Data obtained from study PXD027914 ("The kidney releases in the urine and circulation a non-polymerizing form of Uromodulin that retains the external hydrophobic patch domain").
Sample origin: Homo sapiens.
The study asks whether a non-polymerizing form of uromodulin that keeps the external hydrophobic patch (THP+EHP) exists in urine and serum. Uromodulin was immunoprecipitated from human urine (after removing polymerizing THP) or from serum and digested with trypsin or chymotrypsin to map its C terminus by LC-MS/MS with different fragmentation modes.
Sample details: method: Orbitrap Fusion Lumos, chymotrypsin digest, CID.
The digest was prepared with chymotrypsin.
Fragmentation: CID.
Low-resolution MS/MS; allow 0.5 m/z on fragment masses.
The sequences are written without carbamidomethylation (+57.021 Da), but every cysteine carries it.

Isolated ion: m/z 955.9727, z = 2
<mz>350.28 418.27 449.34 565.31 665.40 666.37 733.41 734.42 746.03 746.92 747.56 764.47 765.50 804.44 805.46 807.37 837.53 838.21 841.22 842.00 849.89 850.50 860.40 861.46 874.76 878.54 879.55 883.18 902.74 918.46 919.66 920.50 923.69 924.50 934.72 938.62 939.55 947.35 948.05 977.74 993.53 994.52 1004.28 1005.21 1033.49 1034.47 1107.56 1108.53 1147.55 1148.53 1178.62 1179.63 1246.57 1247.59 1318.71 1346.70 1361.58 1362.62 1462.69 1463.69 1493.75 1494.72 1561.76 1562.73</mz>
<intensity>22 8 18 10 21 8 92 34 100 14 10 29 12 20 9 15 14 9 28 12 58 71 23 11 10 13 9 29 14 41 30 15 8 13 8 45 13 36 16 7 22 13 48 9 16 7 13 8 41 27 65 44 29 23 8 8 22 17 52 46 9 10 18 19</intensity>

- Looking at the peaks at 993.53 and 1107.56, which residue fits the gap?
  The peaks are 114.03 apart, matching asparagine (N) with residue mass 114.04.

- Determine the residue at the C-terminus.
  It is glutamine (Q).

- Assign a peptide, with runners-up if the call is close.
  VLHVTDVNDNAPAFDRQ [very strong]

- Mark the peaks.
  - y_3, 418.27
- y_4, 565.31
- y_6, 733.41
- y_7, 804.44
- y_8, 918.46
- y_9, 1033.49
- y_10, 1147.55
- y_11, 1246.57
- y_12, 1361.58
- y_13, 1462.69
- y_14, 1561.76
- y_15^2, 849.89
- b_3, 350.28
- b_4, 449.34
- b_6, 665.40
- b_7, 764.47
- b_8, 878.54
- b_9, 993.53
- b_10, 1107.56
- b_11, 1178.62
- b_13, 1346.70
- b_14, 1493.75
- b_14^2, 747.56
- b_16^2, 883.18
- b_8-H2O, 860.40
- a_13, 1318.71
- prec-H2O^2, 947.35
- b_6 13C, 666.37
- y_6 13C, 734.42
- b_7 13C, 765.50
- y_7 13C, 805.46
- b_8 13C, 879.55
- y_8 13C, 919.66
- b_9 13C, 994.52
- y_9 13C, 1034.47
- b_10 13C, 1108.53
- y_10 13C, 1148.53
- b_11 13C, 1179.63
- y_11 13C, 1247.59
- y_12 13C, 1362.62
- y_13 13C, 1463.69
- b_14 13C, 1494.72
- y_14 13C, 1562.73

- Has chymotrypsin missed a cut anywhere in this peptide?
  2, after L2 and F14.